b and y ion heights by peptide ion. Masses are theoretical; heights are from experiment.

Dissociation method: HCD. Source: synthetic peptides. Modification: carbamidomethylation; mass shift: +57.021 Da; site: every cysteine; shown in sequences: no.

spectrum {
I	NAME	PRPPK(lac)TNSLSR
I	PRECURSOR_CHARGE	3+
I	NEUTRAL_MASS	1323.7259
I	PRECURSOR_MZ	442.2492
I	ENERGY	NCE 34
peak 175.1190 375 = y1
peak 254.1611 999 = b2
peak 262.1510 230 = y2
peak 324.6950 166 = b5++
peak 351.2139 94 = b3
peak 375.2350 236 = y3
peak 432.2403 24 = b7++
peak 448.2667 36 = b4
peak 462.2671 602 = y4
peak 487.7669 193 = y8++
peak 536.2933 223 = y9++
peak 576.3100 488 = y5
peak 614.3439 137 = y10++
peak 648.3828 198 = b5
peak 677.3577 556 = y6
peak 749.4304 35 = b6
peak 863.4734 44 = b7
peak 877.4738 87 = y7
peak 974.5266 68 = y8
}

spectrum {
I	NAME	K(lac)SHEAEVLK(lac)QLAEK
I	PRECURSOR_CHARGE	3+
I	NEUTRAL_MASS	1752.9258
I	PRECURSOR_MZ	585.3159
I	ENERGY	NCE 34
peak 147.1128 311 = y1
peak 276.1554 159 = y2
peak 277.6321 30 = b4++
peak 313.1506 59 = b5++
peak 347.1925 308 = y3
peak 377.6719 112 = b6++
peak 394.7292 74 = y6++
peak 425.2143 82 = b3
peak 427.2061 47 = b7++
peak 451.2713 102 = y7++
peak 460.2766 280 = y4
peak 554.2569 182 = b4
peak 583.8062 19 = b9++
peak 588.3351 321 = y5
peak 625.2940 220 = b5
peak 754.3366 999 = b6
peak 788.4512 703 = y6
peak 853.4050 727 = b7
peak 901.5353 400 = y7
peak 966.4891 332 = b8
peak 1000.6037 55 = y8
peak 1166.6052 48 = b9
peak 1294.6637 14 = b10
}

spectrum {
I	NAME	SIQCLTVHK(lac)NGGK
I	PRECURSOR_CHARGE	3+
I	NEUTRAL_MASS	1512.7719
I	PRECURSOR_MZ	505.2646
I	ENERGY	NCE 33
peak 147.1128 269 = y1
peak 201.1234 417 = b2
peak 204.1343 97 = y2
peak 261.1557 207 = y3
peak 329.1819 86 = b3
peak 356.6905 252 = y6++
peak 375.1987 366 = y4
peak 406.2247 125 = y7++
peak 456.7485 299 = y8++
peak 513.2905 266 = y9++
peak 575.3148 544 = y5
peak 712.3737 999 = y6
peak 811.4421 316 = y7
peak 912.4897 626 = y8
peak 1025.5739 268 = y9
}

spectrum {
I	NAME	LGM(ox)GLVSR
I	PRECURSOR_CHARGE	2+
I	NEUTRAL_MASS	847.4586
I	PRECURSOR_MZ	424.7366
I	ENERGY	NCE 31
peak 171.1128 221 = b2
peak 175.1190 517 = y1
peak 237.6554 5 = y4++
peak 262.1510 999 = y2
peak 318.1482 128 = b3
peak 339.6838 152 = y6++
peak 361.2194 263 = y3
peak 368.1945 34 = y7++
peak 474.3035 139 = y4
peak 488.2537 159 = b5
peak 531.3250 738 = y5
peak 587.3221 90 = b6
peak 678.3604 191 = y6
peak 735.3818 441 = y7
}

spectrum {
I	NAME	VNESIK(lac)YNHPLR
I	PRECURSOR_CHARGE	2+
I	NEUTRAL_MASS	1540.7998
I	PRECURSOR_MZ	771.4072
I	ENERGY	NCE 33
peak 175.1190 446 = y1
peak 214.1186 415 = b2
peak 288.2030 52 = y2
peak 343.1612 196 = b3
peak 385.2558 614 = y3
peak 430.1932 156 = b4
peak 500.2722 101 = y7++
peak 522.3147 290 = y4
peak 543.2773 61 = b5
peak 556.8142 84 = y8++
peak 600.3302 126 = y9++
peak 636.3576 306 = y5
peak 664.8515 84 = y10++
peak 721.8730 90 = y11++
peak 799.4210 787 = y6
peak 999.5370 999 = y7
peak 1112.6211 304 = y8
peak 1157.5586 83 = b9
peak 1199.6531 514 = y9
peak 1328.6957 342 = y10
peak 1442.7386 105 = y11
}

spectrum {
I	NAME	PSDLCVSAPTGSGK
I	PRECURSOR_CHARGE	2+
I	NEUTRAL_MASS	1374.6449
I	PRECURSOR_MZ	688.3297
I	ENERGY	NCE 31
peak 147.1128 124 = y1
peak 185.0921 350 = b2
peak 204.1343 164 = y2
peak 291.1663 59 = y3
peak 300.1190 859 = b3
peak 309.1663 22 = y7++
peak 348.1878 111 = y4
peak 413.2031 449 = b4
peak 449.2354 73 = y5
peak 482.2318 169 = y10++
peak 546.2882 999 = y6
peak 573.2337 177 = b5
peak 617.3253 283 = y7
peak 672.3021 527 = b6
peak 704.3574 679 = y8
peak 803.4258 514 = y9
peak 830.3713 40 = b8
peak 927.4241 7 = b9
peak 963.4564 392 = y10
peak 1076.5405 99 = y11
peak 1191.5674 84 = y12
peak 1278.5995 101 = y13
}

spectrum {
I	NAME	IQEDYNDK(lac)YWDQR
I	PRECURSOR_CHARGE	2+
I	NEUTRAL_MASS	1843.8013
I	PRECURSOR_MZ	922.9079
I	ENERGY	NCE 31
peak 175.1190 184 = y1
peak 242.1499 596 = b2
peak 303.1775 999 = y2
peak 371.1925 89 = b3
peak 418.2045 264 = y3
peak 484.2352 9 = y6++
peak 486.2195 33 = b4
peak 604.2838 261 = y4
peak 621.2697 14 = b9++
peak 763.3257 24 = b6
peak 767.3471 334 = y5
peak 835.8521 28 = b12++
peak 967.4632 237 = y6
peak 1082.4901 120 = y7
peak 1196.5331 234 = y8
peak 1359.5964 49 = y9
peak 1474.6233 114 = y10
peak 1603.6659 165 = y11
peak 1731.7245 12 = y12
}

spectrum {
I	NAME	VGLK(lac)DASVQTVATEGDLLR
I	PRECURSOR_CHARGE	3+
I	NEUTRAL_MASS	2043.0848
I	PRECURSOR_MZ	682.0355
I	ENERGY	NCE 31
peak 175.1190 999 = y1
peak 270.1812 72 = b3
peak 287.1714 16 = y5++
peak 288.2030 694 = y2
peak 293.1658 24 = b5++
peak 401.2871 631 = y3
peak 470.2973 40 = b4
peak 485.7638 12 = b9++
peak 516.3140 197 = y4
peak 536.2877 82 = b10++
peak 573.3355 321 = y5
peak 585.3243 47 = b5
peak 656.3614 30 = b6
peak 671.8643 52 = b13++
peak 702.3781 95 = y6
peak 730.3912 6 = y14++
peak 743.3934 62 = b7
peak 803.4258 124 = y7
peak 822.4098 54 = b16++
peak 842.4618 30 = b8
peak 874.4629 360 = y8
peak 944.5048 12 = y17++
peak 973.5313 27 = y9
peak 1071.5681 6 = b10
peak 1074.5790 55 = y10
peak 1170.6365 5 = b11
peak 1202.6376 5 = y11
peak 1342.7213 11 = b13
}

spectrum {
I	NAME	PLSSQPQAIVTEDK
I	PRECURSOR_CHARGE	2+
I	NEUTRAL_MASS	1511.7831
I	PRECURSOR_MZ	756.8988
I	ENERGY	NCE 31
peak 147.1128 96 = y1
peak 211.1441 493 = b2
peak 262.1397 200 = y2
peak 298.1761 346 = b3
peak 385.2082 111 = b4
peak 391.1823 72 = y3
peak 492.2300 291 = y4
peak 500.7691 63 = y9++
peak 513.2667 239 = b5
peak 591.2985 197 = y5
peak 608.3144 18 = y11++
peak 610.3195 11 = b6
peak 651.8304 5 = y12++
peak 704.3825 91 = y6
peak 708.3724 13 = y13++
peak 738.3781 84 = b7
peak 775.4196 125 = y7
peak 809.4152 41 = b8
peak 903.4782 53 = y8
peak 922.4993 19 = b9
peak 1000.5309 999 = y9
peak 1021.5677 38 = b10
peak 1122.6154 10 = b11
peak 1128.5895 36 = y10
peak 1215.6216 86 = y11
peak 1302.6536 303 = y12
peak 1366.6849 3 = b13
peak 1415.7377 40 = y13
}

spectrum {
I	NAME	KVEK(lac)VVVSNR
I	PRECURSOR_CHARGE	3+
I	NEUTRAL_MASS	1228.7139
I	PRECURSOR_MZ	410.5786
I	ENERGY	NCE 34
peak 175.1190 202 = y1
peak 228.1707 45 = b2
peak 238.1348 8 = y4++
peak 279.1683 74 = b4++
peak 289.1619 54 = y2
peak 328.7025 5 = b5++
peak 357.2133 119 = b3
peak 376.1939 589 = y3
peak 475.2623 999 = y4
peak 528.3084 24 = b9++
peak 557.3293 350 = b4
peak 574.3307 393 = y5
peak 656.3978 276 = b5
peak 755.4662 44 = b6
}

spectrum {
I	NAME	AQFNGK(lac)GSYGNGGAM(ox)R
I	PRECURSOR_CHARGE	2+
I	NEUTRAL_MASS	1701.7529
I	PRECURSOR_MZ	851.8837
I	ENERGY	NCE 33
peak 175.1190 272 = y1
peak 200.1030 999 = b2
peak 347.1714 191 = b3
peak 461.2143 49 = b4
peak 507.2344 560 = y5
peak 518.2358 139 = b5
peak 985.4156 97 = y10
peak 1242.5531 88 = y12
}

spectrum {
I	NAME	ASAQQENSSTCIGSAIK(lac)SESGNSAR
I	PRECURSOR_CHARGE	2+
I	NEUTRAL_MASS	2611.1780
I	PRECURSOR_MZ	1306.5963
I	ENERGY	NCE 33
peak 175.1190 183 = y1
peak 333.1881 128 = y3
peak 504.2525 229 = y5
peak 591.2845 331 = y6
peak 720.3271 191 = y7
peak 807.3591 610 = y8
peak 1007.4752 962 = y9
peak 1120.5593 363 = y10
peak 1191.5964 209 = y11
peak 1278.6284 206 = y12
peak 1335.6499 999 = y13
peak 1448.7340 171 = y14
}

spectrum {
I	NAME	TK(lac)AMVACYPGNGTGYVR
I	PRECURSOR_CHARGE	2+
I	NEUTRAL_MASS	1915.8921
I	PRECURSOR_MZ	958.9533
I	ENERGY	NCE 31
peak 175.1190 755 = y1
peak 274.1874 90 = y2
peak 302.1711 883 = b2
peak 373.2082 930 = b3
peak 460.7329 91 = y9++
peak 504.2487 94 = b4
peak 542.2645 621 = y10++
peak 547.7541 354 = b9++
peak 595.3198 94 = y5
peak 603.3171 218 = b5
peak 652.3413 177 = y6
peak 766.3842 79 = y7
peak 823.4057 203 = y8
peak 834.3848 119 = b7
peak 920.4584 999 = y9
peak 1083.5217 258 = y10
peak 1423.6344 38 = b13
}

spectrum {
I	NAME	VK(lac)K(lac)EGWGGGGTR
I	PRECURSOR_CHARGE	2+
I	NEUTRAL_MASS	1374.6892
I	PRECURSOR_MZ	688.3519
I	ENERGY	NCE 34
peak 175.1190 88 = y1
peak 300.1918 300 = b2
peak 333.1881 13 = y3
peak 390.2096 33 = y4
peak 447.2310 71 = y5
peak 500.3079 140 = b3
peak 504.2525 280 = y6
peak 538.7596 20 = y10++
peak 638.8177 84 = y11++
peak 690.3318 121 = y7
peak 747.3533 545 = y8
peak 876.3959 635 = y9
peak 1076.5120 999 = y10
peak 1276.6281 32 = y11
}